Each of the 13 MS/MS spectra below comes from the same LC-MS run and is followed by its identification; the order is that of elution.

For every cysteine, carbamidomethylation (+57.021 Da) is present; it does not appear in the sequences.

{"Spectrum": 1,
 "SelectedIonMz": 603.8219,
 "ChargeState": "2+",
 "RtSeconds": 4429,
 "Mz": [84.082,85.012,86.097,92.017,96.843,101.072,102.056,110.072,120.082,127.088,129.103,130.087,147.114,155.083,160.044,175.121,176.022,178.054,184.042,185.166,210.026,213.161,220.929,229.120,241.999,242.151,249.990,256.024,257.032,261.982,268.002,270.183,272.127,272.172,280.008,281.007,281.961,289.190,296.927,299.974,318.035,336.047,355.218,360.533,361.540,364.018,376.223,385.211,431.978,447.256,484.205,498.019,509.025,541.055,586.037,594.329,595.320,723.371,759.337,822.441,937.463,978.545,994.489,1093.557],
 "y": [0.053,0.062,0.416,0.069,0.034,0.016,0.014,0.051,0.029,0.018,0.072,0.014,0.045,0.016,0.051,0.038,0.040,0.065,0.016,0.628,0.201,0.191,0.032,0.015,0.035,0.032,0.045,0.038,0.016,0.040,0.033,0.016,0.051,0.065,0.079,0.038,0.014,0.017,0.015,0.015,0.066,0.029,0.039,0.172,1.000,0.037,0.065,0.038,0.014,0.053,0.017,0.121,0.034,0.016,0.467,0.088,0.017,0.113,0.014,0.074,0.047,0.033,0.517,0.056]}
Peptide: LVGDVEFASAAK
Match confidence: 99%
Neutral mass: 1205.629 Da
What each peak is: {"147.114": "y1+", "289.190": "y3+", "376.223": "y4+", "447.256": "y5+", "594.329": "y6+", "723.371": "y7+", "822.441": "y8+", "937.463": "y9+", "994.489": "y10+", "1093.557": "y11+", "213.161": "b2+", "270.183": "b3+", "385.211": "b4+", "129.103": "y1-H2O+", "130.087": "y1-NH3+", "185.166": "a2+", "229.120": "int. VE", "272.127": "int. VGD", "84.082": "immonium K-NH3", "86.097": "immonium L/I", "102.056": "immonium E", "120.082": "immonium F"}

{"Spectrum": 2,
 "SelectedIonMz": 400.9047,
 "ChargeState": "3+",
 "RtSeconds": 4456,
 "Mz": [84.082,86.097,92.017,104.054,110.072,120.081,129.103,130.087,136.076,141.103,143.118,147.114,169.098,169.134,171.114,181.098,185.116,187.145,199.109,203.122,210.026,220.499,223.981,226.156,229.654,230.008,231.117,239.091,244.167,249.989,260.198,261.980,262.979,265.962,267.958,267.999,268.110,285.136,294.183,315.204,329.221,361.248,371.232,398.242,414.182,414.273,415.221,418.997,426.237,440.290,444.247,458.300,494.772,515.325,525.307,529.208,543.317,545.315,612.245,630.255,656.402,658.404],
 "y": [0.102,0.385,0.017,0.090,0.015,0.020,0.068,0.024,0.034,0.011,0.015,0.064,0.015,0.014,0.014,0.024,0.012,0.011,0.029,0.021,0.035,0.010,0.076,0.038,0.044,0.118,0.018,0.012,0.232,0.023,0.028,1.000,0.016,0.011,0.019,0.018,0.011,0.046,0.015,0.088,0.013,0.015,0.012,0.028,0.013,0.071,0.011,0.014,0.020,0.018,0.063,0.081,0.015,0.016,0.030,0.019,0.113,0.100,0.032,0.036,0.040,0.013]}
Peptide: KTVDVLMVAPK
Match confidence: 99%
Neutral mass: 1199.692 Da
What each peak is: {"147.114": "y1+", "244.167": "y2+", "315.204": "y3+", "414.273": "y4+", "545.315": "y5+", "658.404": "y6+", "329.221": "b3+", "444.247": "b4+", "543.317": "b5+", "656.402": "b6+", "129.103": "y1-H2O+", "130.087": "y1-NH3+", "226.156": "y2-H2O+", "426.237": "b4-H2O+", "525.307": "b5-H2O+", "515.325": "a5+", "415.221": "int. TVDV", "84.082": "immonium K-NH3", "86.097": "immonium L/I", "104.054": "immonium M"}

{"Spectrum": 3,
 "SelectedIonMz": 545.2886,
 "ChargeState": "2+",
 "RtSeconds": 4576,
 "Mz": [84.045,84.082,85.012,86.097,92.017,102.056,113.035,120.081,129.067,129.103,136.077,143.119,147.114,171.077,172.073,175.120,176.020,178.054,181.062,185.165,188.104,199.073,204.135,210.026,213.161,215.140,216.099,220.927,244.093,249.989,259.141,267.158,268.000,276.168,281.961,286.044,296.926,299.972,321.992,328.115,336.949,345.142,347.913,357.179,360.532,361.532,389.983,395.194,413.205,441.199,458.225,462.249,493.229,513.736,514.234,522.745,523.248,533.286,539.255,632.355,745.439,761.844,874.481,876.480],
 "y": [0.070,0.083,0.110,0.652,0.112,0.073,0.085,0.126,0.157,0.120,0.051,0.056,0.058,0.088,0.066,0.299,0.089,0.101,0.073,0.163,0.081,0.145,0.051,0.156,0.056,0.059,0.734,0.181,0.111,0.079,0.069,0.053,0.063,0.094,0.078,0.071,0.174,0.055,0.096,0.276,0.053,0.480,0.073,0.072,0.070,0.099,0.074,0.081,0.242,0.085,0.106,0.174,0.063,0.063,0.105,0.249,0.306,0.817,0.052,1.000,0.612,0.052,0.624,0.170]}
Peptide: TNELVAWTR
Match confidence: 99%
Neutral mass: 1088.563 Da
What each peak is: {"175.120": "y1+", "276.168": "y2+", "462.249": "y3+", "533.286": "y4+", "632.355": "y5+", "745.439": "y6+", "874.481": "y7+", "216.099": "b2+", "345.142": "b3+", "458.225": "b4+", "259.141": "y2-NH3+", "199.073": "b2-NH3+", "328.115": "b3-NH3+", "441.199": "b4-NH3+", "188.104": "a2+", "185.165": "int. LV-CO", "213.161": "int. LV", "244.093": "int. NE", "357.179": "int. NEL", "84.045": "immonium E-H2O", "86.097": "immonium L/I", "102.056": "immonium E"}

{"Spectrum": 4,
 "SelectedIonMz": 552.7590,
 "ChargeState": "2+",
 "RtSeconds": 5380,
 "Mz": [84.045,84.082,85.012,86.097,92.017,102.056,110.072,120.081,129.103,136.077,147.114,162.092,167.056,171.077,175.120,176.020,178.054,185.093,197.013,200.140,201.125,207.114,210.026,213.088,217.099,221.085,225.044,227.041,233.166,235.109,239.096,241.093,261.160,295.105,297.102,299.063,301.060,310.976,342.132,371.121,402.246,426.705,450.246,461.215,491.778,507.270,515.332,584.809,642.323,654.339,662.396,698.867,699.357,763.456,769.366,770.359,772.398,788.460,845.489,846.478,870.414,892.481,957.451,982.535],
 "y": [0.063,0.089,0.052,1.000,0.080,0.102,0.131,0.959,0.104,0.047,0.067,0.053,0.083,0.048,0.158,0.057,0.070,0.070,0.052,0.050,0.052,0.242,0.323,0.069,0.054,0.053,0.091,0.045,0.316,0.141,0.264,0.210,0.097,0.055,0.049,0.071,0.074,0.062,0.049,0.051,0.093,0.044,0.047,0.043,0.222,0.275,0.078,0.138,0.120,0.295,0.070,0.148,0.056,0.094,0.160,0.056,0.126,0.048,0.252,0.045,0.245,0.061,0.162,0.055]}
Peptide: FSTDFGGFAR
Match confidence: 99%
Neutral mass: 1103.503 Da
What each peak is: {"175.120": "y1+", "450.246": "y4+", "507.270": "y5+", "654.339": "y6+", "769.366": "y7+", "870.414": "y8+", "957.451": "y9+", "235.109": "b2+", "426.705": "y8-H2O++", "217.099": "b2-H2O+", "207.114": "a2+", "120.081": "immonium F"}

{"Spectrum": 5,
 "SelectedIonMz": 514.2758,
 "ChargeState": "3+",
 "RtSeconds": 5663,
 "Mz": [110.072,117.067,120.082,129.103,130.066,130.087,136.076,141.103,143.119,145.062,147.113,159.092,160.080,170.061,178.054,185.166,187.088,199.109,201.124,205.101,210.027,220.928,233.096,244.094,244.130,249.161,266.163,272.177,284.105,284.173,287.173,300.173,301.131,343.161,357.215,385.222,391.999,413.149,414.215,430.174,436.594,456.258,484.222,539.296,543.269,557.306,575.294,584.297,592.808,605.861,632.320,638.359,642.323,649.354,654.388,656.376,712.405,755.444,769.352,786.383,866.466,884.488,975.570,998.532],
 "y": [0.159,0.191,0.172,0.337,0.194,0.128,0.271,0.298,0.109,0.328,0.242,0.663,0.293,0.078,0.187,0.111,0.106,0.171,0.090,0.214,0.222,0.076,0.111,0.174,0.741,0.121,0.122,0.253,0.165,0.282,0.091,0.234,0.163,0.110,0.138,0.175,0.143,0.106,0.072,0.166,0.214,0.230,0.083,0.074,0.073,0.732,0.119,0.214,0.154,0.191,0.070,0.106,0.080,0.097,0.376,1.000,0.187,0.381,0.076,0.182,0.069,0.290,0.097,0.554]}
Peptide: SGVLWNEVVTATHK
Match confidence: 99%
Neutral mass: 1539.806 Da
What each peak is: {"147.113": "y1+", "284.173": "y2+", "385.222": "y3+", "456.258": "y4+", "557.306": "y5+", "656.376": "y6+", "755.444": "y7+", "884.488": "y8+", "998.532": "y9+", "592.808": "y10++", "649.354": "y11++", "145.062": "b2+", "244.130": "b3+", "357.215": "b4+", "786.383": "b7+", "129.103": "y1-H2O+", "130.087": "y1-NH3+", "266.163": "y2-H2O+", "539.296": "y5-H2O+", "638.359": "y6-H2O+", "584.297": "y10-NH3++", "769.352": "b7-NH3+", "117.067": "a2+", "201.124": "int. VT", "244.094": "int. NE", "272.177": "int. LW-CO", "300.173": "int. LW", "301.131": "int. WN", "343.161": "int. NEV", "414.215": "int. LWN", "430.174": "int. WNE", "110.072": "immonium H", "159.092": "immonium W"}

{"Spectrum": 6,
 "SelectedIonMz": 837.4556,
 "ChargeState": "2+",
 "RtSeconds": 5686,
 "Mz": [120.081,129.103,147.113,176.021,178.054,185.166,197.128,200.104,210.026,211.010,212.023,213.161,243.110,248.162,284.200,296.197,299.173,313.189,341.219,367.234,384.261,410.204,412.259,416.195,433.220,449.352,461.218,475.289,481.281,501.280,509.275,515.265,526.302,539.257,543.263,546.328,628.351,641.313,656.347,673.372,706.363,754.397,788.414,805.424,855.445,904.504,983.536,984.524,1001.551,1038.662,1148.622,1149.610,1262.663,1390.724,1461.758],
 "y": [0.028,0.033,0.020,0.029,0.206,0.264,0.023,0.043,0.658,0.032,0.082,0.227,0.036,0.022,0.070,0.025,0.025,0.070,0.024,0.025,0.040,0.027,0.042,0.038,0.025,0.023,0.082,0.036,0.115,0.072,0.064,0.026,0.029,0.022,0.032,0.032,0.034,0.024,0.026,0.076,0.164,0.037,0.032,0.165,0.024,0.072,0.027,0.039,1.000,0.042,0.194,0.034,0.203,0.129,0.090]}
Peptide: VLAGANFPVVCANLTK
Match confidence: 99%
Neutral mass: 1672.897 Da
What each peak is: {"147.113": "y1+", "248.162": "y2+", "475.289": "y4+", "546.328": "y5+", "706.363": "y6+", "805.424": "y7+", "904.504": "y8+", "1001.551": "y9+", "501.280": "y9++", "1148.622": "y10+", "1262.663": "y11+", "1390.724": "y13+", "1461.758": "y14+", "213.161": "b2+", "284.200": "b3+", "341.219": "b4+", "412.259": "b5+", "526.302": "b6+", "673.372": "b7+", "129.103": "y1-H2O+", "983.536": "y9-H2O+", "984.524": "y9-NH3+", "509.275": "b6-NH3+", "656.347": "b7-NH3+", "185.166": "a2+", "384.261": "a5+", "197.128": "int. PV", "200.104": "int. AGA", "243.110": "int. GAN", "296.197": "int. PVV", "299.173": "int. ANL", "313.189": "int. LAGA", "641.313": "int. PVVCAN", "120.081": "immonium F"}

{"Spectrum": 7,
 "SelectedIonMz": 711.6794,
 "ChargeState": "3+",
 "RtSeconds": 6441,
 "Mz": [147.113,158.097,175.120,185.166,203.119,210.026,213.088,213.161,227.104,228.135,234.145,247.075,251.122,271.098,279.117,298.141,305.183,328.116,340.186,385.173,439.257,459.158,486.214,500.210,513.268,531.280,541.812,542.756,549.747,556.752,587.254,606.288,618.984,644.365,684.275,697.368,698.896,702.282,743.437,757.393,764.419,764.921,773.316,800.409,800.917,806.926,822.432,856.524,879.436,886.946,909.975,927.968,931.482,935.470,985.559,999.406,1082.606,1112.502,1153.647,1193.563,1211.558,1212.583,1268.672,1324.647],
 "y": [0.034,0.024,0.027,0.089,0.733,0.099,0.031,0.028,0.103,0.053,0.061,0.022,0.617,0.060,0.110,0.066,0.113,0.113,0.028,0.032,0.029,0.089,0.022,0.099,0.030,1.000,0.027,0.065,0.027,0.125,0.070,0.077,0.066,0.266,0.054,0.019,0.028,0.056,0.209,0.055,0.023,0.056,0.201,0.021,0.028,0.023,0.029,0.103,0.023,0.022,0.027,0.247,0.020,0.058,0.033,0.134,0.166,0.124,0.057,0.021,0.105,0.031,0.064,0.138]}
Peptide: FMPDDMKDAPEIVIPEASK
Match confidence: 99%
Neutral mass: 2132.016 Da
What each peak is: {"147.113": "y1+", "234.145": "y2+", "305.183": "y3+", "531.280": "y5+", "644.365": "y6+", "743.437": "y7+", "856.524": "y8+", "985.559": "y9+", "1082.606": "y10+", "541.812": "y10++", "1153.647": "y11+", "1268.672": "y12+", "698.896": "y13++", "764.419": "y14++", "879.436": "y16++", "927.968": "y17++", "618.984": "y17+++", "279.117": "b2+", "513.268": "y5-H2O+", "251.122": "a2+", "185.166": "int. IV-CO", "213.088": "int. PD", "213.161": "int. IV", "227.104": "int. PE", "247.075": "int. DM", "298.141": "int. APE", "328.116": "int. PDD", "340.186": "int. PEI", "385.173": "int. PEAS", "439.257": "int. PEIV", "459.158": "int. MPDD", "587.254": "int. PDDMK", "702.282": "int. PDDMKD"}

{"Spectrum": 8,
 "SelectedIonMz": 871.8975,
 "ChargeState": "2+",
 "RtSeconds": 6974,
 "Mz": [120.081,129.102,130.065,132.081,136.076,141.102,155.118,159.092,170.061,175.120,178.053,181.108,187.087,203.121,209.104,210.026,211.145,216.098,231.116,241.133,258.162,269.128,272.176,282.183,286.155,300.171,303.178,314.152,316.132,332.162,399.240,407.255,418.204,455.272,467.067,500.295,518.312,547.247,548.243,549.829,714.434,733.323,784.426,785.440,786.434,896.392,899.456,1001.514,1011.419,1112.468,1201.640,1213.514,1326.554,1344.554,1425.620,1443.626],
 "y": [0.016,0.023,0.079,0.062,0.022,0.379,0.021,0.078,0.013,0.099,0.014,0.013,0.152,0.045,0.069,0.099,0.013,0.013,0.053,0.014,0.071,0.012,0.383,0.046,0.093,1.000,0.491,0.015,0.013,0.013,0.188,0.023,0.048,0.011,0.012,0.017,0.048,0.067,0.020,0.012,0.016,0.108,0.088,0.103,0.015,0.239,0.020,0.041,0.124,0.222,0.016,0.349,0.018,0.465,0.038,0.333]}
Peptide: LWVMTTDYWEDQR
Match confidence: 99%
Neutral mass: 1741.780 Da
What each peak is: {"175.120": "y1+", "303.178": "y2+", "418.204": "y3+", "547.247": "y4+", "733.323": "y5+", "896.392": "y6+", "1011.419": "y7+", "1112.468": "y8+", "1213.514": "y9+", "1344.554": "y10+", "1443.626": "y11+", "300.171": "b2+", "399.240": "b3+", "286.155": "y2-NH3+", "1326.554": "y10-H2O+", "1425.620": "y11-H2O+", "272.176": "a2+", "203.121": "int. VM-CO", "231.116": "int. VM", "314.152": "int. VMT-H2O", "316.132": "int. WE", "332.162": "int. VMT", "136.076": "immonium Y", "159.092": "immonium W"}

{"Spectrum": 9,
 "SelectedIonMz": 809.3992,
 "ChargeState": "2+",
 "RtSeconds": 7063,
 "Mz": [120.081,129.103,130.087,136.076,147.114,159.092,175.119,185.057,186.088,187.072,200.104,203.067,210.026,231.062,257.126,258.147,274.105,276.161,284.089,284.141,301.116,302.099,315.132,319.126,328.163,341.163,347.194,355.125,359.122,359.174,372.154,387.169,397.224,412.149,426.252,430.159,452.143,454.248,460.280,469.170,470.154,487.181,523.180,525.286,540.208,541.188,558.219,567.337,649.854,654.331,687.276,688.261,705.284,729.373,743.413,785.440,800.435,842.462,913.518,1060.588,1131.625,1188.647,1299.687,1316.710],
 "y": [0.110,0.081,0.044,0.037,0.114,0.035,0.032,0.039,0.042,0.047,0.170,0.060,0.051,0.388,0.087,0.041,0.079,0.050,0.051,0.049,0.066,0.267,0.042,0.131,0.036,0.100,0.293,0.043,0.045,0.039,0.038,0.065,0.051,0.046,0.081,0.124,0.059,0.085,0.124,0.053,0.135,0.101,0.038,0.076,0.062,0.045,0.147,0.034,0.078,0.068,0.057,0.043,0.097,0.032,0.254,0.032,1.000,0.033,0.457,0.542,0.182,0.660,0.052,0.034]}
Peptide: DDAQGAFIGPWIAEK
Match confidence: 99%
Neutral mass: 1616.784 Da
What each peak is: {"147.114": "y1+", "347.194": "y3+", "460.280": "y4+", "743.413": "y6+", "800.435": "y7+", "913.518": "y8+", "1060.588": "y9+", "1131.625": "y10+", "1188.647": "y11+", "1316.710": "y12+", "231.062": "b2+", "302.099": "b3+", "430.159": "b4+", "487.181": "b5+", "558.219": "b6+", "705.284": "b7+", "129.103": "y1-H2O+", "130.087": "y1-NH3+", "258.147": "y2-H2O+", "1299.687": "y12-NH3+", "649.854": "y12-H2O++", "284.089": "b3-H2O+", "412.149": "b4-H2O+", "469.170": "b5-H2O+", "470.154": "b5-NH3+", "540.208": "b6-H2O+", "541.188": "b6-NH3+", "687.276": "b7-H2O+", "688.261": "b7-NH3+", "203.067": "a2+", "274.105": "a3+", "186.088": "int. QG", "187.072": "int. DA", "200.104": "int. AQ", "257.126": "int. AQG", "284.141": "int. PW", "315.132": "int. DAQ", "328.163": "int. AQGA", "341.163": "int. GPW", "372.154": "int. DAQG", "397.224": "int. PWI", "454.248": "int. IGPW", "120.081": "immonium F", "159.092": "immonium W"}

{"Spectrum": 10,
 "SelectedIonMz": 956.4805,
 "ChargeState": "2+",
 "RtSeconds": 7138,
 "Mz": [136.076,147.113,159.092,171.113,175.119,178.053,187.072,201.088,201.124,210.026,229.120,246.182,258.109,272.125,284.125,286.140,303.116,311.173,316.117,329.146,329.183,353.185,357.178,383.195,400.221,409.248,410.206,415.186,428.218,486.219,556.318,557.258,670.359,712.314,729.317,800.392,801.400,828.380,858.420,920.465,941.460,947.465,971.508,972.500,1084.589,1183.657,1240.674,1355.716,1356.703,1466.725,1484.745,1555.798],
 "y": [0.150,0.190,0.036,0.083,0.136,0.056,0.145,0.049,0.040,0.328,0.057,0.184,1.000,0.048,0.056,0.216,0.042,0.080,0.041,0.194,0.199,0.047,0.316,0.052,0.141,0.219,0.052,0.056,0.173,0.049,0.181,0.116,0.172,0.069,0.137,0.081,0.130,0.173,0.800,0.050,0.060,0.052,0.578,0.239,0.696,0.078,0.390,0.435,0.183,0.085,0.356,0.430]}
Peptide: AGEVAEDGVLLGMNFYVK
Match confidence: 99%
Neutral mass: 1910.946 Da
What each peak is: {"147.113": "y1+", "246.182": "y2+", "409.248": "y3+", "556.318": "y4+", "670.359": "y5+", "801.400": "y6+", "858.420": "y7+", "971.508": "y8+", "1084.589": "y9+", "1183.657": "y10+", "1240.674": "y11+", "1355.716": "y12+", "1484.745": "y13+", "1555.798": "y14+", "258.109": "b3+", "357.178": "b4+", "428.218": "b5+", "557.258": "b6+", "729.317": "b8+", "828.380": "b9+", "941.460": "b10+", "1466.725": "y13-H2O+", "410.206": "b5-H2O+", "329.183": "a4+", "400.221": "a5+", "947.465": "prec-H2O++", "171.113": "int. VA", "187.072": "int. GE", "201.088": "int. AE", "201.124": "int. EV-CO", "229.120": "int. EV", "272.125": "int. DGV", "286.140": "int. GEV", "303.116": "int. GMN", "316.117": "int. AED", "415.186": "int. VAED", "136.076": "immonium Y"}

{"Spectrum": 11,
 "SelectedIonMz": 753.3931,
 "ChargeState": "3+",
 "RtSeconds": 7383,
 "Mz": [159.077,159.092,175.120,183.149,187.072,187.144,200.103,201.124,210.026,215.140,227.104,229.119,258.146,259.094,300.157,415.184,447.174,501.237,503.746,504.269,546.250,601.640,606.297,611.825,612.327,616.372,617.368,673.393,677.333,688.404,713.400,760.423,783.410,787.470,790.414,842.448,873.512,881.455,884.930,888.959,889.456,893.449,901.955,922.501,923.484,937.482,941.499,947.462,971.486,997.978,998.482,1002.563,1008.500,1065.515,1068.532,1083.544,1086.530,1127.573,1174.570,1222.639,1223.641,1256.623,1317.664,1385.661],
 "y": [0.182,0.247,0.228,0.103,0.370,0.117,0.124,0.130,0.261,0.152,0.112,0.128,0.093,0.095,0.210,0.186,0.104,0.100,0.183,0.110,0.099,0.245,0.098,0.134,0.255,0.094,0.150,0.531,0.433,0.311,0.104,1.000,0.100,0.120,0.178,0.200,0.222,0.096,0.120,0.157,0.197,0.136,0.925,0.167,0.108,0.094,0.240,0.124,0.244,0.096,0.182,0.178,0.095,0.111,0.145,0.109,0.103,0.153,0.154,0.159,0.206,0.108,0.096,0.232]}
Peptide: DALDPTKTVWEEISGGAEVIK
Match confidence: 99%
Neutral mass: 2257.157 Da
What each peak is: {"616.372": "y6+", "673.393": "y7+", "760.423": "y8+", "873.512": "y9+", "1002.563": "y10+", "1317.664": "y12+", "922.501": "y17++", "187.072": "b2+", "300.157": "b3+", "415.184": "b4+", "941.499": "b9+", "1127.573": "b10+", "1256.623": "b11+", "1385.661": "b12+", "971.486": "y18-NH3++", "923.484": "b9-H2O+", "159.077": "a2+", "258.146": "int. ISG", "713.400": "int. PTKTVW", "159.092": "immonium W"}

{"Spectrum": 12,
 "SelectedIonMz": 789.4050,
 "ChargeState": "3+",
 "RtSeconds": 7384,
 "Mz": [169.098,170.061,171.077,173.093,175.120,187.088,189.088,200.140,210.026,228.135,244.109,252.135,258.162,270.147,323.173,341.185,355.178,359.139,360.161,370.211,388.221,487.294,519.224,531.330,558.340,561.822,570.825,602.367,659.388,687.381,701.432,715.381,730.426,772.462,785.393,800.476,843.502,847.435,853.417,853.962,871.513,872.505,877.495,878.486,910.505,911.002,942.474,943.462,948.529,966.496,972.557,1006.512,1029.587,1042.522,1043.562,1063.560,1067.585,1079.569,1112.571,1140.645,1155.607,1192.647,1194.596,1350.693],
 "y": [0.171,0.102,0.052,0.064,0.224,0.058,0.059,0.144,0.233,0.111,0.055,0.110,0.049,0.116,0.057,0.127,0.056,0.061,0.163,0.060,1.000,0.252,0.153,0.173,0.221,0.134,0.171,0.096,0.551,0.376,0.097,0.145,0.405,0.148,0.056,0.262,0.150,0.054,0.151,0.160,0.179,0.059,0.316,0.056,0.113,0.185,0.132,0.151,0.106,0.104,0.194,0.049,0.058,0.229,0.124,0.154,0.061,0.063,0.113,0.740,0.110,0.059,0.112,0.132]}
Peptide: STDGWLGITDKYWAATLVPSGK
Match confidence: 90%
Neutral mass: 2365.193 Da
What each peak is: {"388.221": "y4+", "487.294": "y5+", "701.432": "y7+", "772.462": "y8+", "843.502": "y9+", "1029.587": "y10+", "1192.647": "y11+", "853.962": "y16++", "910.505": "y17++", "189.088": "b2+", "370.211": "y4-H2O+", "171.077": "b2-H2O+", "341.185": "int. VPSG", "359.139": "int. DGW", "911.002": "y17++ isotope"}

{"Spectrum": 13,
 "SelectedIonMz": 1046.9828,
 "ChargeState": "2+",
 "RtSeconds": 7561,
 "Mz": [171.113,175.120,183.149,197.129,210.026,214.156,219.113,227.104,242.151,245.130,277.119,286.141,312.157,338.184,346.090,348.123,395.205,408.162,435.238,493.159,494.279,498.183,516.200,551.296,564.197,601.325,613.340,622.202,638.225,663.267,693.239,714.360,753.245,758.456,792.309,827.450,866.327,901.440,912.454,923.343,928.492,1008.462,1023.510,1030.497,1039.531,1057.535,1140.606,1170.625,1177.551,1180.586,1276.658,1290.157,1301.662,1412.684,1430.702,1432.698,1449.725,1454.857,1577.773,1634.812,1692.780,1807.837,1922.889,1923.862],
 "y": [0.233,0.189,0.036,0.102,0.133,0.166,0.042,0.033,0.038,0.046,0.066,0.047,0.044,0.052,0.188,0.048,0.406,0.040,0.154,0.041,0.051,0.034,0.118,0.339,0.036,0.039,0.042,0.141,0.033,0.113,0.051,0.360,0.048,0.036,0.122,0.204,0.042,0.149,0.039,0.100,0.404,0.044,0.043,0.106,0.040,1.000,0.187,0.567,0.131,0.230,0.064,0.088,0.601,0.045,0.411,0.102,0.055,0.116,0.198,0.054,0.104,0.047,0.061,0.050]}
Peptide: AVDDDFEMIETLYGVGYR
Match confidence: 99%
Neutral mass: 2091.951 Da
What each peak is: {"175.120": "y1+", "338.184": "y2+", "395.205": "y3+", "494.279": "y4+", "551.296": "y5+", "714.360": "y6+", "827.450": "y7+", "928.492": "y8+", "1057.535": "y9+", "1170.625": "y10+", "1301.662": "y11+", "1430.702": "y12+", "1577.773": "y13+", "1807.837": "y15+", "171.113": "b2+", "286.141": "b3+", "516.200": "b5+", "663.267": "b6+", "792.309": "b7+", "923.343": "b8+", "1039.531": "y9-H2O+", "1412.684": "y12-H2O+", "498.183": "b5-H2O+", "277.119": "int. FE", "346.090": "int. DDD", "408.162": "int. FEM", "493.159": "int. DDDF"}

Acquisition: Proteolytic enzyme: trypsin. MS/MS acquired on Q Exactive.